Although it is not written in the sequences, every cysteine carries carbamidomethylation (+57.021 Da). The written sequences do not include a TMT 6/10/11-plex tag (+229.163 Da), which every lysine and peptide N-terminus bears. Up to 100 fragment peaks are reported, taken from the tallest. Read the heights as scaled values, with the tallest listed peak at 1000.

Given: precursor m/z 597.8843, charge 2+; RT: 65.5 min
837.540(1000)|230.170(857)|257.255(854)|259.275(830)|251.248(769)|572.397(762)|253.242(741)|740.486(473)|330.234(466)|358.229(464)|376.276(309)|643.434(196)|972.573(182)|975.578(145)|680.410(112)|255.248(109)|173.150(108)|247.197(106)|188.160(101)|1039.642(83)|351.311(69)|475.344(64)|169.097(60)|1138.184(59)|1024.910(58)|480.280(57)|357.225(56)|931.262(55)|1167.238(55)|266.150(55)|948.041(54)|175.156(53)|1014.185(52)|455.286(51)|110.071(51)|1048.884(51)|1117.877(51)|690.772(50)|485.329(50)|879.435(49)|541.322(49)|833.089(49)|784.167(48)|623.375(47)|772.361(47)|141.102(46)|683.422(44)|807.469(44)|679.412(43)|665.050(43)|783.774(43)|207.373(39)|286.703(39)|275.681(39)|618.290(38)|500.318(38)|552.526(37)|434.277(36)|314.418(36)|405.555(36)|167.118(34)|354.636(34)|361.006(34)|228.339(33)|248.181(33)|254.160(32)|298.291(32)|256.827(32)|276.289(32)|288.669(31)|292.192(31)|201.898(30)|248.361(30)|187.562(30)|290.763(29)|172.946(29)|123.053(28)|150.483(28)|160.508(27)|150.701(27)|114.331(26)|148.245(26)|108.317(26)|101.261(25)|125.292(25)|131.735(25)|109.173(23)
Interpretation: QPPAPVK
How sure: secure, 99%
Formula: C50[13C]8H97N11[15N]2O13
Error: +0.2 ppm
Backbone bonds with an ion: 6 of 6
Protein: Dynein heavy chain, axonemal (MGAL_10B002920, A0A8B6BVQ6)
Position in protein: 2690-2696
Observed mass: 1193.754 Da
Fragment assignments: cleaved tag at 230.17; PPA internal at 266.15; a1 at 330.23; b1 at 358.23; y1 at 376.28; b2 at 455.29; y2 at 475.34; y3 at 572.40; b4 at 623.38; y4 at 643.43; y5 at 740.49; y6 at 837.54

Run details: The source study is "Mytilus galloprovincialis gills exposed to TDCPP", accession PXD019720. The analysed material came from Mytilus galloprovincialis. Sample details: run type: fraction series; material: gills; mixed conditions: control, solvent control (acetone) and TDCPP 10 µg/L at 7 and 28 days; extract: high pH reversed-phase peptide fraction; fraction: fraction 5. Protein cleavage by trypsin. Instrument | LTQ Orbitrap Elite.